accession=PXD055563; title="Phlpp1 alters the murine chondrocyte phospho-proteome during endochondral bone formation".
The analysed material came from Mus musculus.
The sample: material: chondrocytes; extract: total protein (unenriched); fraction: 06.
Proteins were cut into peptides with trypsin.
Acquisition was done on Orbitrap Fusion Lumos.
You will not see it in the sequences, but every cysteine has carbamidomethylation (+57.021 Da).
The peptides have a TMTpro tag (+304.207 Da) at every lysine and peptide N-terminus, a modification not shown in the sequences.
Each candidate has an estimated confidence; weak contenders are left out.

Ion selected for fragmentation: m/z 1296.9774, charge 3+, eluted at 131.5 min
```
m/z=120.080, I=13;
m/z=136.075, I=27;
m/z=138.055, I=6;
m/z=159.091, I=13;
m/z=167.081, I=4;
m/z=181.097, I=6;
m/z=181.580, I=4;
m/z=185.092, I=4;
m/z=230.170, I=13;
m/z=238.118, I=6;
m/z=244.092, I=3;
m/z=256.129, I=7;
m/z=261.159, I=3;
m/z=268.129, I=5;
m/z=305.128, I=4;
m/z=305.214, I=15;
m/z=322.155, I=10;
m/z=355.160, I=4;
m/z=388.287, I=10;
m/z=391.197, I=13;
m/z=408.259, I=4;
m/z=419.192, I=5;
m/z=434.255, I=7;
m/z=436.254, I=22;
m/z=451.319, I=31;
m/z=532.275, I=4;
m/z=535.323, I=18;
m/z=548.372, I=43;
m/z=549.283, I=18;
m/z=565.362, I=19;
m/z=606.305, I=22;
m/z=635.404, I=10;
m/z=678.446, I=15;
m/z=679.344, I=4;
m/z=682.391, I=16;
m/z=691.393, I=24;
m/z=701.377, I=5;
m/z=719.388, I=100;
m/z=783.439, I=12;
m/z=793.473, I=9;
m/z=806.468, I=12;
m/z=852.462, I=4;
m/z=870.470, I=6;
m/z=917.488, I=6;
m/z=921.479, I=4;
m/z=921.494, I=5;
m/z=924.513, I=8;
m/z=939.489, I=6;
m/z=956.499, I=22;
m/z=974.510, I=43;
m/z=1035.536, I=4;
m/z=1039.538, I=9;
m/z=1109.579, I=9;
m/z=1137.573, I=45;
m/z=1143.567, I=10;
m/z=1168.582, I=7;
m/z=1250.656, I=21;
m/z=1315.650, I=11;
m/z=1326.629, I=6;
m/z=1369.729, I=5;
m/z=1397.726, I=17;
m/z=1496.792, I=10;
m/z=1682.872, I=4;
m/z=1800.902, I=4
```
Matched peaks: 451.319: y1; 565.362: y2; 678.446: y3; 793.473: y4; 924.513: y5; 1039.538: y6; 1168.582: y7; 1315.650: y8; 1800.902: y13; 434.255: b1; 549.283: b2; 606.305: b3; 719.388: b4; 917.488: b6; 974.510: b7; 1137.573: b8; 1250.656: b9; 1397.726: b10; 1496.792: b11; 1682.872: b12; 701.377: b4-H2O; 956.499: b7-H2O; 691.393: a4; 1109.579: a8; 1369.729: a10; 167.081: int PS-H2O; 185.092: int PS; 238.118: int PTG-H2O; 244.092: int QD; 256.129: int PTG; 261.159: int LF; 419.192: int PTGY; 532.275: int PTGYL; 679.344: int PTGYLF; 120.080: imm. F; 136.075: imm. Y; 159.091: imm. W; 305.214: whole tag
Likeliest peptide: EDGLPTGYLFVWYQDPSTSLFEDMDLNK [99%]
Modified residues: only the fixed ones
Theoretical neutral mass: 3887.9101 Da
Precursor error: +0.1 ppm
Share of listed intensity explained: 69%
Cleavages seen: 20 of 27
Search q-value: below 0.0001
Taxon: Mus musculus
Observed mass: 3887.910 Da